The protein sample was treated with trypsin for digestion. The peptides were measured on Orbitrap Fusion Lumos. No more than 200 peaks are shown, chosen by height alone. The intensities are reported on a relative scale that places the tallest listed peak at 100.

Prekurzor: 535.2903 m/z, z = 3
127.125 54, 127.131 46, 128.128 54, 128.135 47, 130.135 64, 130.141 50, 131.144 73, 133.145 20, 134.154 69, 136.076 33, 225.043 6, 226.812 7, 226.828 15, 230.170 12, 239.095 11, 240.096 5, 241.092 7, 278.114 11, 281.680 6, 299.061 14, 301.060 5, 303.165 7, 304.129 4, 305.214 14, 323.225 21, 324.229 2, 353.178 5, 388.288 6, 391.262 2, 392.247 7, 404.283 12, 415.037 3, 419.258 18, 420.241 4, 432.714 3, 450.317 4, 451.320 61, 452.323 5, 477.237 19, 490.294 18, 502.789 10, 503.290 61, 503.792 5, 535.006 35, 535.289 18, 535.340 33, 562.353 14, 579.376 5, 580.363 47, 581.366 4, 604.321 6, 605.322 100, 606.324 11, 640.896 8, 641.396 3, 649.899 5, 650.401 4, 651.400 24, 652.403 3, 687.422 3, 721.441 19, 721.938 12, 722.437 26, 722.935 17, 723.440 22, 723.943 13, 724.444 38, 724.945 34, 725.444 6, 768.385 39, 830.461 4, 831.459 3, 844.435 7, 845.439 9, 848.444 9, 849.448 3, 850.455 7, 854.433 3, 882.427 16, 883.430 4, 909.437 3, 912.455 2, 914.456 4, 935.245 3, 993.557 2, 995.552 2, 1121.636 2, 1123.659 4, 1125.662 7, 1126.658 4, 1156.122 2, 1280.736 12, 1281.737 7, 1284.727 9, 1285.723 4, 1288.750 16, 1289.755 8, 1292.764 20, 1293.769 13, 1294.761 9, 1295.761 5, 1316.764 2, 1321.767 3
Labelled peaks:
- 451.320: y1 +K[+304.2071]
- 580.363: y2 +E
- 651.400: y3 +A
- 722.437: y4 +A
- 419.258: b1 +[+304.2071]-N
- 490.294: b2 +A
- 605.322: b3 +D
- 768.385: b4 +Y
- 882.427: b5 +N
- 562.353: y2-H2O
- 281.680: y2-H2O 2+
- 391.262: a1
- 854.433: a5
- 535.289: p 3+
- 278.114: int YN
- 136.076: immonium Y
- 305.214: cleaved tag
- 127.125: tag reporter
- 127.131: tag reporter
- 128.128: tag reporter
- 128.135: tag reporter
- 130.135: tag reporter
- 130.141: tag reporter
- 131.144: tag reporter
- 133.145: tag reporter
- 134.154: tag reporter
- 452.323: y1 isotope
- 581.366: y2 isotope
- 606.324: b3 isotope
- 652.403: y3 isotope
- 723.440: y4 isotope
- 883.430: b5 isotope
Candidate sequences:
#1 [+304.2071]-NADYNAAEK[+304.2071] [99%]
Precursor mass error: -0.5 ppm; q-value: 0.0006; Measured neutral mass: 1602.849 Da; Order not fixed by the main ion series: none